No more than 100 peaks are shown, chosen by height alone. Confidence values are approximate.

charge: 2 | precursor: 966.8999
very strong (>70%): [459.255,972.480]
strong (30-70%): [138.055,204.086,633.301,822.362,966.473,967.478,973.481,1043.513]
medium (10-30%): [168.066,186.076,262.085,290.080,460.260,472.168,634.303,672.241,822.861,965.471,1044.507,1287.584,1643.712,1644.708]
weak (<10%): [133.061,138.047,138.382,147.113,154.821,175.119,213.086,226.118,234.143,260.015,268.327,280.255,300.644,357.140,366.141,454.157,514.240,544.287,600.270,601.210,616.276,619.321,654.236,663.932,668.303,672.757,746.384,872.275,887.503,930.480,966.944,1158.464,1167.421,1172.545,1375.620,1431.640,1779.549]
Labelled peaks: 147.113 is y1; 213.086 is internal PD; 226.118 is internal PQ; 234.143 is y2; 262.085 is a2; 290.080 is b2; 357.140 is internal PDGS; 459.255 is y4; 460.260 is y4 isotope; 472.168 is internal PDGSD; 601.210 is internal PDGSDE; 616.276 is y5-NH3; 633.301 is y5; 634.303 is y5 isotope; 746.384 is y6; 822.362 is y15(2+); 822.861 is y15(2+) isotope; 872.275 is b8-H2O; 972.480 is y8; 973.481 is y8 isotope; 1043.513 is y9; 1044.507 is y9 isotope; 1172.545 is y10; 1287.584 is y11; 1431.640 is y13; 1643.712 is y15; 1644.708 is y15 isotope
Likeliest peptide: DC[Propionamide]PDGSDEAPEIC[Propionamide]PQSK (0.99)
Modifications: propionamide on C2 and propionamide on C13
Error: -1.3 ppm
Share of listed intensity explained: 60%
Cleavages seen: 11 of 16
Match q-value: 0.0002
Protein match: Prolow-density lipoprotein receptor-related protein 1 (LRP1, Q07954)
Protein positions: 52-68
Order not shown by the fragments: D1-C2, P3-D4, G5-S6, P10-E11, P14-Q15

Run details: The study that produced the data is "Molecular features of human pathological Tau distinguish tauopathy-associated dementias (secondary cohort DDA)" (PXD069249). Taxonomy: Homo sapiens. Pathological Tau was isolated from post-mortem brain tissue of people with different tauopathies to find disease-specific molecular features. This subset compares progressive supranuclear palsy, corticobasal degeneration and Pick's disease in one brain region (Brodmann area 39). The sample: material: brain tissue, Brodmann area 39; extract: sarkosyl-insoluble fraction; clinical group: progressive supranuclear palsy. Proteolysis: trypsin. MS/MS on Q Exactive HF, fragmentation by HCD.